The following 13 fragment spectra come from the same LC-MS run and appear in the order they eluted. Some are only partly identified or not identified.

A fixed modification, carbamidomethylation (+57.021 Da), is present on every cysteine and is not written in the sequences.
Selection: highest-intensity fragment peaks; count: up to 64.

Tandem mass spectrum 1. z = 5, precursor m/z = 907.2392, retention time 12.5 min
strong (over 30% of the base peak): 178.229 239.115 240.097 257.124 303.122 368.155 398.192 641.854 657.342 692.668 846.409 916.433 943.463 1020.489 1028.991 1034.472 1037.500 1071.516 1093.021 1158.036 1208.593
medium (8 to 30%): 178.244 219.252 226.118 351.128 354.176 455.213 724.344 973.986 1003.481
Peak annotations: int. QP = 226.12, int. QQ = 257.12, b2+ = 303.12, int. QQP = 354.18, b3-H2O+ = 398.19, b5+ = 657.34, y11-NH3++ = 724.34, y14-NH3++ = 916.43, y7+ = 943.46, b15++ = 973.99, b16-H2O++ = 1028.99, y16++ = 1037.50, y8+ = 1071.52, b17-H2O++ = 1093.02, y9+ = 1208.59
Best hit: [Formyl]-HHLLQQQQQQQHQQQQQQQPQQQQQQHQQQQQQQR (30%); alternatively other (70%)

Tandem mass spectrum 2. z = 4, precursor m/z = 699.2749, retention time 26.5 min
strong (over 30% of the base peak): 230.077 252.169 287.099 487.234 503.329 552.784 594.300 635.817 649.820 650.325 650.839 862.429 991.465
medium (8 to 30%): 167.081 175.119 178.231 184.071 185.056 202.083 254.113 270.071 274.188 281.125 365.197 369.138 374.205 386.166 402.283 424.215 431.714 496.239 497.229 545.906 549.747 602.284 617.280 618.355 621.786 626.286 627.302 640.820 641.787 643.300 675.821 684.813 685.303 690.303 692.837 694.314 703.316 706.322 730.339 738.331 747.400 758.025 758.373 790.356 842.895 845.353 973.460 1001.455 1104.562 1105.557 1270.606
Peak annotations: y1+ = 175.12, a2+ = 202.08, b2+ = 230.08, y4++ = 252.17, b3-NH3+ = 270.07, y2+ = 274.19, b3+ = 287.10, y6-H2O++ = 365.20, b4-NH3+ = 369.14, y6++ = 374.21, b4+ = 386.17, y3+ = 402.28, y7++ = 431.71, y8-H2O++ = 487.23, y8++ = 496.24, b5-NH3+ = 497.23, y4+ = 503.33, y9++ = 552.78, y10-H2O++ = 594.30, y5+ = 618.36, b6-NH3+ = 626.29, b6+ = 643.30, b7+ = 730.34, y6+ = 747.40, y7+ = 862.43, y8-H2O+ = 973.46, y8+ = 991.47, y9+ = 1104.56, y9+ M+1 = 1105.56
Best hit: NDGVKESS[Phospho]ES[Phospho]T[Phospho]NTTIEDEDTKVR (20%); alternatively NDGVKESS[Phospho]ES[Phospho]TNTT[Phospho]IEDEDTKVR (10%); alternatively NDGVKESSES[Phospho]T[Phospho]NTT[Phospho]IEDEDTKVR (10%); alternatively NDGVKESS[Phospho]EST[Phospho]NTT[Phospho]IEDEDTKVR (10%); alternatively other (50%)
Positional isomers that this scan does not fully resolve.

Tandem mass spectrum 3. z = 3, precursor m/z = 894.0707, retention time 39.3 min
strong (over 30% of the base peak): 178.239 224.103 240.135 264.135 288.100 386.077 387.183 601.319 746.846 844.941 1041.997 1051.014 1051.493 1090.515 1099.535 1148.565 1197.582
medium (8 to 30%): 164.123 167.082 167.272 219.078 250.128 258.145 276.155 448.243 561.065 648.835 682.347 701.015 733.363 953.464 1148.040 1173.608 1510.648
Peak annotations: b2+ = 219.08, y2-H2O+ = 258.15, y2+ = 276.16, b3-H3PO4+ = 288.10, b3+ = 386.08, y3-H2O+ = 387.18, y5+ = 601.32, y8+ = 953.46, y20-NH3++ = 1042.00, y21-NH3++ = 1090.52, y10+ = 1197.58
Best hit: M[Oxidation]AS[Phospho]PPPSGPPSAAHTPFHQSPVEEK isolated at M+1 (85%); alternatively other (15%)
Protein's organism: Mus musculus

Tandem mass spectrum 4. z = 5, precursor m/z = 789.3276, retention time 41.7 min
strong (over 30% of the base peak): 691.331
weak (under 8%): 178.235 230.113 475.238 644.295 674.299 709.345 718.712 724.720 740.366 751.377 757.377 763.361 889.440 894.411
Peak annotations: nothing assigned
Best hit: not identified

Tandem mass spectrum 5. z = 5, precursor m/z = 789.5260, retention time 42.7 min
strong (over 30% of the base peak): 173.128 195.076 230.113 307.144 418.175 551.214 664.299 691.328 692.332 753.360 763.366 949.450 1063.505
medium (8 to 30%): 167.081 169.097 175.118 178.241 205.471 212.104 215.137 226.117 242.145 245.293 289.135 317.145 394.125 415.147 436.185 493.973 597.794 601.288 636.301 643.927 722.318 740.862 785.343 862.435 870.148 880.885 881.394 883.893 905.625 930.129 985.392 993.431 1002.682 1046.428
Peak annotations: b2-H2O+ = 212.10, b2+ = 230.11, y2-H2O+ = 289.14, y2+ = 307.14, b3+ = 317.15, y3-H2O+ = 418.18, y3+ = 436.19, y4+ = 551.21, y11++ = 636.30, y5+ = 664.30, y13++ = 753.36, y6+ = 763.37, y7+ = 862.44, y9+ = 1063.51
Best hit: TQSIY[Phospho]DDKNHRES[Phospho]NSN[Deamidated]QCVYAAHNSVVIDECK isolated at M+1 (20%); alternatively TQSIY[Phospho]DDKNHRES[Phospho]N[Deamidated]SNQCVYAAHNSVVIDECK isolated at M+1 (20%); alternatively TQSIY[Phospho]DDKN[Deamidated]HRES[Phospho]NSNQCVYAAHNSVVIDECK isolated at M+1 (15%); alternatively TQSIYDDKNHRES[Phospho]NS[Phospho]NQCVYAAHNSVVIDECK isolated at M+2 (10%); alternatively other (35%)

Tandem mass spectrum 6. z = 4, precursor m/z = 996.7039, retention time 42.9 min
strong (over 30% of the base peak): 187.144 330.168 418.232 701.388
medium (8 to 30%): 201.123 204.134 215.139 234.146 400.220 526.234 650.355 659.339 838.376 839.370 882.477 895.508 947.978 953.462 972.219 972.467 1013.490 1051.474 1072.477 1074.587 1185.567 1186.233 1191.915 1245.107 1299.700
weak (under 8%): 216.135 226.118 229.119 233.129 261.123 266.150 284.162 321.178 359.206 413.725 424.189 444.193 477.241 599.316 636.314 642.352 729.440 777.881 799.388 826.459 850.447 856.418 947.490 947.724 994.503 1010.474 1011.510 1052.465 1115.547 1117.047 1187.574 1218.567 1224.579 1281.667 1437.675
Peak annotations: a2+ = 187.14, int. ID-CO = 201.12, b2+ = 215.14, y2-H2O+ = 216.14, int. PQ = 226.12, int. ID = 229.12, y2+ = 234.15, int. PSV-H2O = 266.15, int. PSV = 284.16, y3+ = 321.18, b3+ = 330.17, y4-H2O+ = 400.22, y4+ = 418.23, int. PQSSAK = 599.32, b7+ = 642.35, y13++ = 650.36, y7+ = 701.39, b16-H3PO4++ = 777.88, b9+ = 850.45, y20-NH3++ = 1051.47, y11+ = 1074.59, y22-H3PO4++ = 1117.05, y35+++ = 1218.57, y13-H2O+ = 1281.67, y13+ = 1299.70
Best hit: TIDLGAAAHYTGDKAS[Phospho]PDQNASTHT[Phospho]PQSSAKPSVPSSK isolated at M+1 (30%); alternatively TIDLGAAAHYTGDKAS[Phospho]PDQNAS[Phospho]THTPQSSAKPSVPSSK isolated at M+1 (25%); alternatively TIDLGAAAHYTGDKAS[Phospho]PDQNAST[Phospho]HTPQSSAKPSVPSSK isolated at M+1 (15%); alternatively TIDLGAAAHYT[Phospho]GDKASPDQNASTHT[Phospho]PQSSAKPSVPSSK isolated at M+1 (5%); alternatively other (25%)
Positional isomers that this scan does not fully resolve.

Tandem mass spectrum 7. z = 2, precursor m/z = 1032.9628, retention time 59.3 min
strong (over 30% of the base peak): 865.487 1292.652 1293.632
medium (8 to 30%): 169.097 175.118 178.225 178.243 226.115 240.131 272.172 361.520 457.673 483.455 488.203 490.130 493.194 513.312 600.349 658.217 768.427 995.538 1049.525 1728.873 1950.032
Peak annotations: int. PA = 169.10, y1+ = 175.12, b6+ = 488.20, y4+ = 513.31, y5+ = 600.35, y7+ = 768.43, y8+ = 865.49, y10-H3PO4+ = 1049.53, y12-H3PO4+ = 1292.65
Best hit: NSAGGTSVGWDS[Phospho]PPASPLQR isolated at M+1 (90%)
Protein's organism: Mus musculus

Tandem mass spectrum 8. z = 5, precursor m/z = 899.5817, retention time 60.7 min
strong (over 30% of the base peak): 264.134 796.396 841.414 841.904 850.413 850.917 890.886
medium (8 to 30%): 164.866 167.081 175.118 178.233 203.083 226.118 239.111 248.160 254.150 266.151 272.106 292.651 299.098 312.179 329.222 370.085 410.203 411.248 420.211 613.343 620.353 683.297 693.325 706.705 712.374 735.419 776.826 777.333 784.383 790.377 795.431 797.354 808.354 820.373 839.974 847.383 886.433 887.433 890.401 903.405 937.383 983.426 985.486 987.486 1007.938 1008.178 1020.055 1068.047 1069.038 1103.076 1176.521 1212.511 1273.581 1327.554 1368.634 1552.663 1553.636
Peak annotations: b2+ = 203.08, y2+ = 248.16, b3-H3PO4+ = 272.11, b3+ = 370.09, y4+ = 420.21, b14++ = 683.30, y6+ = 693.33, y13++ = 776.83, y13++ M+1 = 777.33, y7+ = 808.35, y8+ = 937.38, y10+ = 1212.51, y11+ = 1327.55, b15-H3PO4+ = 1368.63, y13+ = 1552.66
Best hit: MAS[Phospho]PPPSGPPSAAHTPFHQS[Phospho]PVEEKSEPQDFQEDSWGDTK isolated at M+1 (50%); alternatively MAS[Phospho]PPPSGPPSAAHTPFHQSPVEEKS[Phospho]EPQDFQEDSWGDTK isolated at M+1 (10%); alternatively MAS[Phospho]PPPSGPPSAAHT[Phospho]PFHQSPVEEKSEPQDFQEDSWGDTK isolated at M+1 (10%); alternatively other (30%)
Positional isomers that this scan does not fully resolve.

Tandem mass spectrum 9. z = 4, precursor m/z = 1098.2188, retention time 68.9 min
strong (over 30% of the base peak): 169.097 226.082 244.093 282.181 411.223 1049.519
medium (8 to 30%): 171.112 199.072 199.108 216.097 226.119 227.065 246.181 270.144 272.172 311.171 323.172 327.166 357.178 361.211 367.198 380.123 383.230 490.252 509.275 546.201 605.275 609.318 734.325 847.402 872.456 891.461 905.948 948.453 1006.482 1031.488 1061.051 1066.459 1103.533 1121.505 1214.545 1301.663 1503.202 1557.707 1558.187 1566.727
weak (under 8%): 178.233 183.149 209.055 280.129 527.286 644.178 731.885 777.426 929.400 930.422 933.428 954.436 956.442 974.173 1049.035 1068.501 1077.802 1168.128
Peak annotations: a2+ = 216.10, b2-H2O+ = 226.08, b2-NH3+ = 227.07, b2+ = 244.09, y2+ = 246.18, int. PAL = 282.18, int. PQT = 327.17, b3+ = 357.18, y3+ = 361.21, int. PALE = 411.22, y4+ = 490.25, int. PQTTV = 527.29, y5+ = 605.28, y6+ = 734.33, y7+ = 847.40, y8+ = 948.45, y9-H2O+ = 1031.49, y9+ = 1049.52
Best hit: ENIPT[Phospho]PALEPQTTVIHNPDGNKES[Phospho]TES[Phospho]SNTTIEDEDVK (10%); alternatively ENIPT[Phospho]PALEPQT[Phospho]T[Phospho]VIHNPDGNKESTESSNTTIEDEDVK (5%); alternatively ENIPT[Phospho]PALEPQTTVIHNPDGNKESTES[Phospho]S[Phospho]NTTIEDEDVK (5%); alternatively ENIPT[Phospho]PALEPQTT[Phospho]VIHNPDGNKESTES[Phospho]SNTTIEDEDVK (5%); alternatively other (75%)
Positional isomers that this scan does not fully resolve.

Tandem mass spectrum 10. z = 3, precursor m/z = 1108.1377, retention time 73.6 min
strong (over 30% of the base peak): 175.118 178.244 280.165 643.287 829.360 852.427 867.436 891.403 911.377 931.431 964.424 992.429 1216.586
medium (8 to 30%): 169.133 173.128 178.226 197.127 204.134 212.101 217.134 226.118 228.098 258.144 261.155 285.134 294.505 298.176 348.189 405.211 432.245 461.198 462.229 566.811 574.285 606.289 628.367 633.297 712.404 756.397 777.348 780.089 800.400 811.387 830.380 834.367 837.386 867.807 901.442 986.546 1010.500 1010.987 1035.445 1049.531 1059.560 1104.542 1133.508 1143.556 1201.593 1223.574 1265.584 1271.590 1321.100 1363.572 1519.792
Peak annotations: y2+ = 204.13, y3+ = 261.16, int. PVT-H2O = 280.17, b2+ = 285.13, int. PVT = 298.18, y4+ = 348.19, y5+ = 405.21, y6+ = 462.23, y8+ = 606.29, b5+ = 643.29, y11+ = 777.35, b6+ = 829.36, y12+ = 834.37, y13+ = 891.40, b16++ = 901.44, y25-H3PO4++ = 911.38, b7+ = 992.43, y15+ = 1035.45, b10-H2O+ = 1271.59
Best hit: HFTEQWYPVTLPTGSGGS[Phospho]GGM[Oxidation]GSGGGGGSGGGSGGK isolated at M+1 (30%); alternatively HFTEQWYPVT[Phospho]LPTGSGGSGGM[Oxidation]GSGGGGGSGGGSGGK isolated at M+1 (25%); alternatively HFTEQWYPVTLPTGS[Phospho]GGSGGM[Oxidation]GSGGGGGSGGGSGGK isolated at M+1 (20%); alternatively HFTEQWYPVTLPT[Phospho]GSGGSGGM[Oxidation]GSGGGGGSGGGSGGK isolated at M+1 (15%)
Positional isomers that this scan does not fully resolve.
Protein's organism: Mus musculus

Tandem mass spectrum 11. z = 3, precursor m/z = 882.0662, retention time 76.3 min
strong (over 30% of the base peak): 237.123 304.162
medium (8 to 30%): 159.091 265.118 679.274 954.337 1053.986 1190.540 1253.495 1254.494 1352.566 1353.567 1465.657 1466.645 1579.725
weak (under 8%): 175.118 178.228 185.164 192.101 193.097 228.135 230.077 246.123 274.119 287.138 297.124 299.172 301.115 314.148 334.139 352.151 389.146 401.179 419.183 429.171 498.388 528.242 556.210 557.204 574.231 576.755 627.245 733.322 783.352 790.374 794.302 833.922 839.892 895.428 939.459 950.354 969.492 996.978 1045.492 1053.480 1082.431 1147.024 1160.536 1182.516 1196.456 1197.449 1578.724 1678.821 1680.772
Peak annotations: imm(W) = 159.09, y1+ = 175.12, int. QV = 228.14, a2+ = 237.12, int. SW-CO = 246.12, b2+ = 265.12, int. SW = 274.12, y2-NH3+ = 287.14, int. AQV = 299.17, y2+ = 304.16, b3-H2O+ = 334.14, b3+ = 352.15, y6-NH3++ = 389.15, y3-H2O+ = 401.18, y3+ = 419.18, y10++ = 627.25, y5+ = 679.27, y12++ = 733.32, y6+ = 794.30, b8-NH3+ = 950.35, y7+ = 954.34, y18++ = 1053.99, y8+ = 1082.43, y19++ = 1147.02, y20++ = 1190.54, y9+ = 1196.46, y9+ M+1 = 1197.45, y10+ = 1253.50, y10+ M+1 = 1254.49, y11+ = 1352.57, y11+ M+1 = 1353.57, y12+ = 1465.66, y13+ = 1578.72
Best hit: TYSWDN[Deamidated]AQVLLVGNKCDMEDER (25%); alternatively TYSWDNAQVLLVGN[Deamidated]KCDMEDER (15%); alternatively TYSWDNAQ[Deamidated]VLLVGNKCDMEDER (15%); alternatively other (45%)
Positional isomers that this scan does not fully resolve.

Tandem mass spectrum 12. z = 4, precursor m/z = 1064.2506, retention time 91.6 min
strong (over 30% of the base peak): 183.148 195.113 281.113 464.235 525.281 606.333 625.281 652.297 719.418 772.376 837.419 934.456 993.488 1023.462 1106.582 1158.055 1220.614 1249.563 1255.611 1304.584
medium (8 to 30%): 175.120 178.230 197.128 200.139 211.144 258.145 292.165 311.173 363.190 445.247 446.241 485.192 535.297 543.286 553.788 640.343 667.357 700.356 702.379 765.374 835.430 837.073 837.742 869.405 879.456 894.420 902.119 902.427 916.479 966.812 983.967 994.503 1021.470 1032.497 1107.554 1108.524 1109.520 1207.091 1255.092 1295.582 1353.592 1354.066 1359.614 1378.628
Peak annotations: int. LP-CO = 183.15, int. AK = 200.14, int. LP = 211.14, y2-H2O+ = 258.15, y3+ = 363.19, y4+ = 464.24, b5+ = 535.30, b10++ = 553.79, b6+ = 606.33, y11++ = 625.28, y6+ = 652.30, b12++ = 667.36, int. PIYAKE = 702.38, b7+ = 719.42, y7+ = 765.37, b8+ = 879.46, y8+ = 894.42, b9+ = 993.49, y35++++ = 1021.47, y9+ = 1023.46, b10+ = 1106.58, b11+ = 1220.61, y11+ = 1249.56, y23-H3PO4++ = 1304.58, y23++ = 1353.59
Best hit: GLVHQAICNLNITLPIYAKES[Phospho]ESDQEPEEEIGMTSEK isolated at M+1 (35%); alternatively GLVHQAICNLNITLPIYAKESES[Phospho]DQEPEEEIGMTSEK isolated at M+1 (35%); alternatively GLVHQAICNLNIT[Phospho]LPIYAKESESDQEPEEEIGMTSEK isolated at M+1 (10%); alternatively GLVHQAICNLNITLPIY[Phospho]AKESESDQEPEEEIGMTSEK isolated at M+1 (5%)
Positional isomers that this scan does not fully resolve.
Protein's organism: Mus musculus

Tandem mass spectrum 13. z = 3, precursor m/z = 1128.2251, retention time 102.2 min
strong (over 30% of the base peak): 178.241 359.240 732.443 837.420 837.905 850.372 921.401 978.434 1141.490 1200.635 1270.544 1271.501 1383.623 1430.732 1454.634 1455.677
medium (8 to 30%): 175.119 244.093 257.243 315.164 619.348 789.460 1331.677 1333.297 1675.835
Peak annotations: y1+ = 175.12, int. NE = 244.09, y3+ = 359.24, b6+ = 619.35, b7+ = 732.44, b8+ = 789.46, b17++ = 837.42, y7+ = 850.37, y8+ = 921.40, y9+ = 978.43, y10+ = 1141.49, b13+ = 1200.64, y11+ = 1270.54, b14+ = 1331.68, y12+ = 1383.62, b15+ = 1430.73, y13+ = 1454.63
Best hit: [Formyl]-VLGAHILGPGAGEMVNEAALALEYGASCEDIAR (35%); alternatively other (65%)

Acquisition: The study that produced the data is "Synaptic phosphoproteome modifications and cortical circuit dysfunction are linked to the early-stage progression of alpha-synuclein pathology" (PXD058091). The material is from Mus musculus. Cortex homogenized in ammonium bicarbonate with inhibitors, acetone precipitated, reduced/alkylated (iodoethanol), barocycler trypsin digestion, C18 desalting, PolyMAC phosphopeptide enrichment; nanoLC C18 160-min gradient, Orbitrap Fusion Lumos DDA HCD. Digestion: trypsin. These are HCD spectra acquired on Orbitrap Fusion Lumos.